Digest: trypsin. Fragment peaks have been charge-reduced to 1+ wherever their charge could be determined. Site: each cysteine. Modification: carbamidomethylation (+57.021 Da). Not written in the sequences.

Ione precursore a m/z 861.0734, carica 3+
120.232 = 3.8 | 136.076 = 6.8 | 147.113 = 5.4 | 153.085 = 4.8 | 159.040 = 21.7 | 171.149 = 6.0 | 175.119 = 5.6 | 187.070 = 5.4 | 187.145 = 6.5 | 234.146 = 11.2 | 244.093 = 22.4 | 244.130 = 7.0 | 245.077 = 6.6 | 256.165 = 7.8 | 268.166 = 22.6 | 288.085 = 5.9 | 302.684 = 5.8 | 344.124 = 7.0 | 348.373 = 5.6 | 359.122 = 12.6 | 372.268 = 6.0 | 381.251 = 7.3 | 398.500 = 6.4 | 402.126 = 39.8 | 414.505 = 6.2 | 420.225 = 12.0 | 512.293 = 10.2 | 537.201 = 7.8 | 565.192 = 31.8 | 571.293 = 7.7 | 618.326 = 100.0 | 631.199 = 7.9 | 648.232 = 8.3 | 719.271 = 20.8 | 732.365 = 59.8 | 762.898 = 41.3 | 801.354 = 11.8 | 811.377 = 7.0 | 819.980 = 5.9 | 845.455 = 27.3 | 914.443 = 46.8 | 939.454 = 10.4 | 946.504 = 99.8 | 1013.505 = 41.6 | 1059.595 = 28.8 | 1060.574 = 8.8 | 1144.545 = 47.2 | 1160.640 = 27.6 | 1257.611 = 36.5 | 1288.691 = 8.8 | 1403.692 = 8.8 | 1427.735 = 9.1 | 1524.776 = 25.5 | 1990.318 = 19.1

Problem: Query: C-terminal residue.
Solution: K, lysine.

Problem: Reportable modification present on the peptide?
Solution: Yes. Modification list: carbamylation on the N-terminus.

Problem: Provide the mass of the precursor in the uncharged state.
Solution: That works out to 2580.198 Da: (m/z − 1.00728) × 3.

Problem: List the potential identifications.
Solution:
#1 (carb)-DENYTAALADADQTITLNPTWSK, probability 0.85

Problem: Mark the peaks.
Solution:
  136.076 immonium Y
  147.113 y1
  159.040 b1
  187.070 internal AD
  234.146 y2
  244.093 internal EN
  244.130 internal TAA
  256.165 internal AAL
  288.085 b2
  402.126 b3
  420.225 y3
  565.192 b4
  618.326 y5
  648.232 b5-H2O
  719.271 b6-H2O
  732.365 y6
  845.455 y7
  946.504 y8
  1059.595 y9
  1160.640 y10
  1288.691 y11

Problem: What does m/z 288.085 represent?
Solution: It is b2 at m/z 288.085: the first 2 residues (DE), charge 1+.

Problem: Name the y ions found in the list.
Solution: y1, y2, y3, y5, y6, y7, y8, y9, y10 and y11.

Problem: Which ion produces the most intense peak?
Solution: The signal at m/z 618.326 corresponds to y5, namely the last 5 residues (PTWSK), charge 1+.